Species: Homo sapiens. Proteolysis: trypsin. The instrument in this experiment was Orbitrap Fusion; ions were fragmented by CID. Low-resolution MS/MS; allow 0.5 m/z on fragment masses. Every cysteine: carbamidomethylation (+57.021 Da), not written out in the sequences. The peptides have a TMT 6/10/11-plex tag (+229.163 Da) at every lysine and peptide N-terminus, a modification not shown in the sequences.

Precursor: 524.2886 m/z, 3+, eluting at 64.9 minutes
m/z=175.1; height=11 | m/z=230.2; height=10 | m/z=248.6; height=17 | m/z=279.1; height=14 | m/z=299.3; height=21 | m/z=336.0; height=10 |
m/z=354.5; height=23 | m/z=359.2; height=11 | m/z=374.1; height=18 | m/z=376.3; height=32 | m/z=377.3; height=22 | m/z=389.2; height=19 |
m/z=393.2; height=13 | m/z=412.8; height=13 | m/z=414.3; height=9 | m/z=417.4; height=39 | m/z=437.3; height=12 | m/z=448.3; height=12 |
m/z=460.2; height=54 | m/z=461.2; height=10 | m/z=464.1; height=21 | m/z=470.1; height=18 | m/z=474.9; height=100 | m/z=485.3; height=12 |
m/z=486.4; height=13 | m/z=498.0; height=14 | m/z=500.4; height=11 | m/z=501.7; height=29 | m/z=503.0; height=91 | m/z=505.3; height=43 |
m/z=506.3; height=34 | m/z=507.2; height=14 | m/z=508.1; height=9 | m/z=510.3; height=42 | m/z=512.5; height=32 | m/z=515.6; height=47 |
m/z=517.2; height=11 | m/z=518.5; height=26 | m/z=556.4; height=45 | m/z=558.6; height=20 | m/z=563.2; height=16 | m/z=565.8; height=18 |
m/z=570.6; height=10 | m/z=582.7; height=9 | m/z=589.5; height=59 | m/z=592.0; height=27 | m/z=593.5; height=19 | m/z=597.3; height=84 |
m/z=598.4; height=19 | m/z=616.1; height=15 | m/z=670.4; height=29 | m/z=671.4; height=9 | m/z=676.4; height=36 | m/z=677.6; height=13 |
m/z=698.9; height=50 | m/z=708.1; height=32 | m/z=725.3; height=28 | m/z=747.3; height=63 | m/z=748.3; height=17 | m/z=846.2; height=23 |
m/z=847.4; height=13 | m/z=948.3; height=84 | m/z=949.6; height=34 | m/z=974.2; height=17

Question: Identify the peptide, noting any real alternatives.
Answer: EGFLAVQHAVDR (0.99)

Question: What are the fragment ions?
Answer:
ion	m/z
y5+	597.3
b5+	747.3
y4+	460.2
b11++	698.9
b8++	556.4
y9++	505.3
b4+	676.4
y6+	725.3
b9++	592.0
precursor-H2O+++	518.5
y5++ or y8+++	299.3
y3+	389.2
y5+ 13C	598.4
b5+ 13C	748.3
b3+	563.2
y7++	412.8
y8++	448.3
y1+	175.1
b1+	359.2
y4+ 13C	461.2

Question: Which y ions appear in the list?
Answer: y1, y3, y4, y5, y6, y7, y8 and y9.